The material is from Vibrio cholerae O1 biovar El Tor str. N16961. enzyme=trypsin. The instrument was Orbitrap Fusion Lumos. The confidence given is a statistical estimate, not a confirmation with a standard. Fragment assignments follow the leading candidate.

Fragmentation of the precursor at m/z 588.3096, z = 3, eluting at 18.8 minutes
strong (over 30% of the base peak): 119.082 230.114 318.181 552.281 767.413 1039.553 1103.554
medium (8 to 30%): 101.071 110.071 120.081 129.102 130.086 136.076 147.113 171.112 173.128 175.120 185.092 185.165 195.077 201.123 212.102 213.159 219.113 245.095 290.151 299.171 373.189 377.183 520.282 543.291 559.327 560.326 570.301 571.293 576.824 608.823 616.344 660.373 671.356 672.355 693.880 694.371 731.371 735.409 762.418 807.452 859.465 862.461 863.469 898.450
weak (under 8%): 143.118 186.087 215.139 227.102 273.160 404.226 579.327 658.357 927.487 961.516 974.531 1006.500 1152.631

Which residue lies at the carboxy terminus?
R = arginine.

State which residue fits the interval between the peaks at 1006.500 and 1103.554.
Subtraction gives 97.054, which matches the residue mass of proline (P) (97.053).

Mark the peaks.
175.12 = y1 +R, 616.34 = y5, 731.37 = y6 +D, 859.47 = y7 +K, 1006.50 = y8 +M(ox), 1103.55 = y9 +P, 552.28 = y9^2, 608.82 = y10^2 +L, 658.36 = y11^2 +V, 693.88 = y12^2 +A, 767.41 = y13^2 +F, 230.11 = b2 +TQ, 377.18 = b3 +F, 660.37 = b6 +AVL, 1039.55 = y9-CH4SO, 520.28 = y9-CH4SO^2, 576.82 = y10-CH4SO^2, 735.41 = y13-CH4SO^2, 212.10 = b2-H2O, 318.18 = int(FAV), 373.19 = int(PM(ox)K), 101.07 = immonium Q, 120.08 = immonium F

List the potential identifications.
TQFAVLPM(ox)KDEAQIR (99%)